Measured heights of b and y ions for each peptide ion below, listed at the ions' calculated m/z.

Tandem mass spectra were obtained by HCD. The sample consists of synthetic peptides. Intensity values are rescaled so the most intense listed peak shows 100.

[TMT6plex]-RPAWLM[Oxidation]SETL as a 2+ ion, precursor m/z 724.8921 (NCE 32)
132.102:7 <y1>
233.150:44 <y2>
362.192:2 <y3>
386.271:30 <b1>
427.266:17 <b5++>
449.224:3 <y4>
500.784:19 <b6++>
544.300:13 <b7++>
554.361:6 <b3>
608.821:100 <b8++>
659.345:63 <b9++>
740.440:11 <b4>
853.525:12 <b5>
1000.560:9 <b6>
1063.513:3 <y9>
1087.592:3 <b7>
1216.635:8 <b8>

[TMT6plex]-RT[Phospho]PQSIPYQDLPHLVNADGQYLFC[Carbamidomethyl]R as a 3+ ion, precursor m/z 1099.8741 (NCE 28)
175.119:12 <y1>
335.150:10 <y2>
386.271:7 <b1>
482.218:16 <y3>
567.285:7 <b2>
595.302:8 <y4>
690.847:13 <b9++>
748.361:60 <b10++>
758.365:8 <y5>
792.397:10 <b4>
796.886:13 <y13++>
804.903:63 <b11++>
845.412:100 <y14++>
901.954:50 <y15++>
921.959:40 <b13++>
943.445:80 <y7>
978.501:33 <b14++>
992.513:26 <b6>
1028.035:32 <b15++>
1058.472:23 <y8>
1120.575:13 <b17++>
1153.555:57 <y19++>
1178.088:28 <b18++>
1243.552:51 <y10>
1342.621:46 <y11>
1366.168:51 <y23++>
1455.705:22 <y12>
1495.714:20 <b10>
1592.764:8 <y13>
1608.798:25 <b11>
1689.817:28 <y14>
1802.901:9 <y15>

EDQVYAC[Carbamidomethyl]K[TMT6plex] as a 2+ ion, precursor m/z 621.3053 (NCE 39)
245.077:3 <b2>
373.135:50 <b3>
376.276:46 <y1>
472.204:8 <b4>
536.306:68 <y2>
607.344:92 <y3>
770.407:100 <y4>
869.475:17 <y5>

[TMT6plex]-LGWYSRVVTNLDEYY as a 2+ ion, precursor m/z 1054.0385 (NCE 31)
182.081:2 <y1>
343.254:16 <b1>
345.145:9 <y2>
400.276:5 <b2>
546.314:1 <b7++>
586.355:6 <b3>
595.848:5 <b8++>
646.372:3 <b9++>
703.393:13 <b10++>
749.418:5 <b4>
759.935:10 <b11++>
817.449:100 <b12++>
836.450:1 <b5>
881.970:71 <b13++>
963.502:28 <b14++>
992.552:2 <b6>
1091.620:2 <b7>
1190.688:4 <b8>
1358.659:1 <y11>
1405.779:1 <b10>
1521.722:2 <y12>
1633.890:1 <b12>

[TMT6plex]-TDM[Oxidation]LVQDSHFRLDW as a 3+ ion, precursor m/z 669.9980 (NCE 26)
480.738:67 <y7++>
593.280:67 <b3>
706.364:100 <b4>
736.378:33 <y5>
805.433:33 <b5>